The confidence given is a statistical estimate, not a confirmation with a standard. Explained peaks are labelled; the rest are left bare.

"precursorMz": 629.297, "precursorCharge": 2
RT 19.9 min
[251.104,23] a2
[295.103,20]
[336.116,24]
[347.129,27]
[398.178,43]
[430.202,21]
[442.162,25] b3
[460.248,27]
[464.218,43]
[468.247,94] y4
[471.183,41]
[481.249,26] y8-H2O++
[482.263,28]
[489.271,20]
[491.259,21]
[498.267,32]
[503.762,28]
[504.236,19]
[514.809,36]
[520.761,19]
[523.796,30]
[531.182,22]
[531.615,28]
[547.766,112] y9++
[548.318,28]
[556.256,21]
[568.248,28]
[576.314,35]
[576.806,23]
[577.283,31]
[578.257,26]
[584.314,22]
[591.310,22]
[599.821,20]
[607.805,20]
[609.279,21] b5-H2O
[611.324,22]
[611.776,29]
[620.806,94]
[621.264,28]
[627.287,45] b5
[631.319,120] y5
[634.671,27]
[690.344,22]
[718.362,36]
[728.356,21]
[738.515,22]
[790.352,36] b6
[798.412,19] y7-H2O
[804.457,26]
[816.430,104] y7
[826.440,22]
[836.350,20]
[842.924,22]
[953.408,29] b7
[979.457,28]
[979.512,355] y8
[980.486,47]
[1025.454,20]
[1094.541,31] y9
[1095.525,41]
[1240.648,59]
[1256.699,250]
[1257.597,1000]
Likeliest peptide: YDYGKYYASK
Reliability: firm
Modified residues: none | Formula: C60H80N12O18 | Monoisotopic mass: 1256.5714 Da | Intensity explained: 28% | Bonds covered: 6 of 9 | Precursor neutral mass: 1256.579 Da

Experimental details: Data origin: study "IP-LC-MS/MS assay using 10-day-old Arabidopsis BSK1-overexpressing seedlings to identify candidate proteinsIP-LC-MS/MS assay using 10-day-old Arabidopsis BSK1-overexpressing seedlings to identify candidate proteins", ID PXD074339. Sample: Arabidopsis thaliana. Sample details: material: seedlings; time: 10 days; extract: anti-GFP immunoprecipitation. Digestion protease: trypsin. The fragmentation method was CID, and the measurements were made on timsTOF Pro.